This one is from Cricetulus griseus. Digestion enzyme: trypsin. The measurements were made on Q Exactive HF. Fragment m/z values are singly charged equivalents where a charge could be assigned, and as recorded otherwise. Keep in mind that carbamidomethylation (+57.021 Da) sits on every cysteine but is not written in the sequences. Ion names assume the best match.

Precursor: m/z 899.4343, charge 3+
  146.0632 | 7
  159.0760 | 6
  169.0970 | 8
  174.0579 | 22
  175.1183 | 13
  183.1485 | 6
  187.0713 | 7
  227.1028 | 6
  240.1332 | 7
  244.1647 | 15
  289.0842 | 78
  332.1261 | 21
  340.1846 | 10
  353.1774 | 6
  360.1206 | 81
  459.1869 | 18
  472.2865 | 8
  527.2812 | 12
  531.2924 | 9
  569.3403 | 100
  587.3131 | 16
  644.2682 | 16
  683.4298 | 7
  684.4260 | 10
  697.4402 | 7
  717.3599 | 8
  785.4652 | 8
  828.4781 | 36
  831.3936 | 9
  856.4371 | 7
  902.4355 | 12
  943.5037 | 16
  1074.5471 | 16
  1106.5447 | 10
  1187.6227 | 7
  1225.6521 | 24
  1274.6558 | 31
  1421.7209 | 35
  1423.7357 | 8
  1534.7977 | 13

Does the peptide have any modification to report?
Yes (acetylation on the N-terminus).

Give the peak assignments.
y(1) +R (175.1183) | y(4) +PIS (472.2865) | y(5) +P (569.3403) | y(6) +K (697.4402) | y(7) +M (828.4781) | y(8) +D (943.5037) | y(9) +M (1074.5471) | y(10) +L (1187.6227) | y(11) +S (1274.6558) | y(12) +F (1421.7209) | y(13) +L (1534.7977) | b(1) +[Acetyl]-M (174.0579) | b(2) +D (289.0842) | b(3) +A (360.1206) | b(4) +V (459.1869) | b(6) +NA (644.2682) | a(1) (146.0632) | a(3) (332.1261) | int DA-CO (159.0760) | int DA (187.0713)

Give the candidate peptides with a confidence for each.
#1 [Acetyl]-MDAVNAFNQELFSLMDMKPPISR: confident, 99%